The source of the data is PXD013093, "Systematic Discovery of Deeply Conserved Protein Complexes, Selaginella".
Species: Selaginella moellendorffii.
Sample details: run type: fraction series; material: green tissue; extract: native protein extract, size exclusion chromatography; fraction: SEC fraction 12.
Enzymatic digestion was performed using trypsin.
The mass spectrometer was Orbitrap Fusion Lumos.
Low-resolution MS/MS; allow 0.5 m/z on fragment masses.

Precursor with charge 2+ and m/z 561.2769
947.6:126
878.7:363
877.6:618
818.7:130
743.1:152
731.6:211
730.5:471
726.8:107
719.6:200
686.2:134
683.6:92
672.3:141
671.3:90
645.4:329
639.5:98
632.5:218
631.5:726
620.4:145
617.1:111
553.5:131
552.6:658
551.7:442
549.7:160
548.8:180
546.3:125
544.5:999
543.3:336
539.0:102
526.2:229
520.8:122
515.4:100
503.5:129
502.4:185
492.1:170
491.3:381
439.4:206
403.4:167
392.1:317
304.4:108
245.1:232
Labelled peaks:
| m/z | ion |
|---|---|
| 304.4 | y2 |
| 403.4 | y3 |
| 502.4 | y4 |
| 631.5 | y5 |
| 730.5 | y6 |
| 877.6 | y7 |
| 439.4 | y7²⁺ |
| 245.1 | b2 |
| 392.1 | b3 |
| 491.3 | b4 |
| 620.4 | b5 |
| 719.6 | b6 |
| 818.7 | b7 |
| 947.6 | b8 |
| 552.6 | precursor-H2O²⁺ |
| 632.5 | y5 iso1 |
| 731.6 | y6 iso1 |
| 878.7 | y7 iso1 |
Suggested sequence: DEFVEVVER (0.99)
Calculated monoisotopic mass: 1120.5401 Da
Bond coverage: 7 of 8